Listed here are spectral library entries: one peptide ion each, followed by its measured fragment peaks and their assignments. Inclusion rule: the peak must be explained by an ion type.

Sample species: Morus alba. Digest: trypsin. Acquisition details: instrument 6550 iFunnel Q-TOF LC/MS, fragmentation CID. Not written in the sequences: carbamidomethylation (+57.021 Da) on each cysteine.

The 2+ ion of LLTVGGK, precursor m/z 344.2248
72.079 [6] <Imm-V>
86.096 [60] <Imm-L/I>
199.180 [60] <a2>
227.177 [35] <b2>
244.125 [3] <y3-NH3>
261.152 [15] <y3>
328.217 [5] <b3>
335.217 [23] <precursor-H2O++>
335.712 [12] <precursor-NH3++>
360.226 [6] <y4>
461.271 [100] <y5>
556.341 [6] <y6-H2O>
574.352 [22] <y6>
Assignment confidence: 0.85